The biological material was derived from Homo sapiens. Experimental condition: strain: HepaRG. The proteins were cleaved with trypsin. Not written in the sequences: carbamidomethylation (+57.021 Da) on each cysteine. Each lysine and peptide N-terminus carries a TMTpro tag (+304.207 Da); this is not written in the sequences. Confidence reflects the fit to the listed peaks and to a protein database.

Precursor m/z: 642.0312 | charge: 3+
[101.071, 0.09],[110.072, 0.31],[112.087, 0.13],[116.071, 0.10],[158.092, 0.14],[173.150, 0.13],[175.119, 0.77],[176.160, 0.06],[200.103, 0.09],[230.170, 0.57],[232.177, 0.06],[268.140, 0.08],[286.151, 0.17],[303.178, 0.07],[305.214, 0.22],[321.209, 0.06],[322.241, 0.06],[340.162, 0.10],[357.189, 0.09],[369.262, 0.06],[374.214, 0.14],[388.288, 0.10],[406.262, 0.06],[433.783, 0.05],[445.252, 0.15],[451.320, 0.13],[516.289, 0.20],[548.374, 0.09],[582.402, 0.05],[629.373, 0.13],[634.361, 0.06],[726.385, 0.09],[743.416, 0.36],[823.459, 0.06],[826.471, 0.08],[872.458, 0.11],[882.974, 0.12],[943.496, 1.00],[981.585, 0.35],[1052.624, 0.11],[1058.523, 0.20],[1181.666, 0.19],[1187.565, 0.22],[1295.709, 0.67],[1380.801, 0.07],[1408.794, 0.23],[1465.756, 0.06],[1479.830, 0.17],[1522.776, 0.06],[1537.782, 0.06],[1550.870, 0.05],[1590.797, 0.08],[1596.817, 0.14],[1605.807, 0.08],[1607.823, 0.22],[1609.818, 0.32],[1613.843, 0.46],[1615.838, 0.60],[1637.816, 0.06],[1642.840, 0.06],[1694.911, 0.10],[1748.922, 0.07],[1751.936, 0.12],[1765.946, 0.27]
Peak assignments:
imm. Q	101.071
imm. R-NH3	112.087
y1-NH3	158.092
y1	175.119
int AQ	200.103
y2-NH3	286.151
y2	303.178
cleaved tag	305.214
y3-NH3	357.189
b1++	369.262
y3	374.214
b2++	433.783
y4	445.252
y5	516.289
y6	629.373
y7-NH3	726.385
y7	743.416
y8	872.458
y9	943.496
b3	981.585
b4	1052.624
y10	1058.523
b5	1181.666
y11	1187.565
b6	1295.709
a7	1380.801
b7	1408.794
b8	1479.830
b9	1550.870
Candidate: KEDAENLAAAQR
Confidence: confident, 99%
Modifications: only the fixed ones
Calculated mass: 1923.0671 Da
Explained intensity: 56%
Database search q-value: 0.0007
Protein match: Brefeldin A-inhibited guanine nucleotide-exchange protein 1 (ARFGEF1, Q9Y6D6)
Position in protein: 1643-1654
Residues whose order the peaks leave open: none